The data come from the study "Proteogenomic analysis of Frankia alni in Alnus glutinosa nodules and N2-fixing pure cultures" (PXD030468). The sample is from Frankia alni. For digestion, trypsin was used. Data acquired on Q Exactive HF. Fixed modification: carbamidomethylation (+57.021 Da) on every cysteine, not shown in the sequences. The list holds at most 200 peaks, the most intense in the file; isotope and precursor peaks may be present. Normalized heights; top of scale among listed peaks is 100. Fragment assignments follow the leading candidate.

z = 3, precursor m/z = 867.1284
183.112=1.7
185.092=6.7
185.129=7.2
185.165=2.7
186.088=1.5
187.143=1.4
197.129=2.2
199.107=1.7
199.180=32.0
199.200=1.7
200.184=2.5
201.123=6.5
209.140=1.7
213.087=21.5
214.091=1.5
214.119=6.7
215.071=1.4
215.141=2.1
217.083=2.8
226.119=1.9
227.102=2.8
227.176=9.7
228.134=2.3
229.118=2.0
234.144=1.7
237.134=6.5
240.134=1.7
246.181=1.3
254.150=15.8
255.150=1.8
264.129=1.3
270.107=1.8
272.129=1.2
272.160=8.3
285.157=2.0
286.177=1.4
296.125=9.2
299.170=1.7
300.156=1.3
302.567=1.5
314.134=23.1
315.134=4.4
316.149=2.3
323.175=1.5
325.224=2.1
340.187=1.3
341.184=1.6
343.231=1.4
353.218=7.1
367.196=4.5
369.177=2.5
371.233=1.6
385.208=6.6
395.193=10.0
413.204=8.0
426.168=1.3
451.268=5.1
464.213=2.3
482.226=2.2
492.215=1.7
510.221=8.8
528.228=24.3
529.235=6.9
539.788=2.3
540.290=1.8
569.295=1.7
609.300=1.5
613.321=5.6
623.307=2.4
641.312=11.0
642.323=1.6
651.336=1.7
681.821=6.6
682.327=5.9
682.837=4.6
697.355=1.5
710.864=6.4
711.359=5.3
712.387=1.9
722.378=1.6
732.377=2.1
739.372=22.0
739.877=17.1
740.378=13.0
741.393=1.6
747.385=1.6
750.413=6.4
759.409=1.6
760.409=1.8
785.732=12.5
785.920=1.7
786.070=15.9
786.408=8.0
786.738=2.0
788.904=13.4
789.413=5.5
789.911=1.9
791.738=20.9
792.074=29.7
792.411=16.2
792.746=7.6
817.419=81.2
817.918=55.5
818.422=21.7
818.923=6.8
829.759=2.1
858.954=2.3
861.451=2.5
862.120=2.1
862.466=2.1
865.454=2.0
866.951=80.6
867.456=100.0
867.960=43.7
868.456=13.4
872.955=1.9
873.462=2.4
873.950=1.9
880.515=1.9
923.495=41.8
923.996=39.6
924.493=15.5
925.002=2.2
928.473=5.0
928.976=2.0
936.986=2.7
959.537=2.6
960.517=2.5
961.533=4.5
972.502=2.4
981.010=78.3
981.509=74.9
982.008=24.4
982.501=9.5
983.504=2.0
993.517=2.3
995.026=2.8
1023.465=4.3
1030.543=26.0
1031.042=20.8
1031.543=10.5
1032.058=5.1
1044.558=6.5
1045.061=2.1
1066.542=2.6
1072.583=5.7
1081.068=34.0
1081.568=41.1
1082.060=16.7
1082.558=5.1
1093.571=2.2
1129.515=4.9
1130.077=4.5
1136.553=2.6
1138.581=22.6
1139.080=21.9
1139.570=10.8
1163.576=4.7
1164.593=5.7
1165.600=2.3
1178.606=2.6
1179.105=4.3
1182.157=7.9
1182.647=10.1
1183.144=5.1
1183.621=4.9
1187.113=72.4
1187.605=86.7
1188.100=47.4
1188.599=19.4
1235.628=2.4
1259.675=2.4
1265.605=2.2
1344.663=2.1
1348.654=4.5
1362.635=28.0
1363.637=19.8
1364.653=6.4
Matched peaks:
183.112,internal TV-H2O
185.092,internal PD-CO
199.180,a2
200.184,a2 iso1
201.123,internal TV
213.087,internal PD
214.091,internal PD iso1
214.119,internal GVG
217.083,internal DT
227.176,b2
229.118,internal DI
296.125,internal PDT-H2O
300.156,internal VAE
314.134,internal PDT
316.149,internal DTV
367.196,y6-NH3++
385.208,internal DIVG
413.204,internal PDTV
451.268,y3
528.228,internal PDTVD
529.235,internal PDTVD iso1
539.788,y9++
540.290,y9++ iso1
641.312,internal PDTVDI
710.864,y13++
711.359,y13++ iso1
739.372,y14++
739.877,y14++ iso1
740.378,y14++ iso2
750.413,y6
788.904,y15++
791.738,y23+++
792.074,y23+++ iso1
792.411,y23+++ iso2
792.746,y23+++ iso3
817.419,y16++
817.918,y16++ iso1
818.422,y16++ iso2
818.923,y16++ iso3
861.451,precursor-NH3+++
923.495,y18++
923.996,y18++ iso1
924.493,y18++ iso2
925.002,y18++ iso3
972.502,y19-NH3++
981.010,y19++
981.509,y19++ iso1
982.008,y19++ iso2
982.501,y19++ iso3
1030.543,y20++
1031.042,y20++ iso1
1031.543,y20++ iso2
1066.542,b22-NH3++
1081.068,y21++
1081.568,y21++ iso1
1082.060,y21++ iso2
1082.558,y21++ iso3
1130.077,y22-NH3++
1138.581,y22++
1139.080,y22++ iso1
1187.113,y23++
1187.605,y23++ iso1
1188.100,y23++ iso2
1188.599,y23++ iso3
Ranked matches:
  LLPDTVDIVGVGGVGEGRDVAEYLR: 0.99
Modified residues: none
Matched intensity: 65%
Cleavages seen: 13 of 24
Protein: Dihydroorotate dehydrogenase A (Dihydroorotate oxidase A) (DHOdehase A) (DHODase A) (DHOD A) (FRAAL1902, Q0RPH9)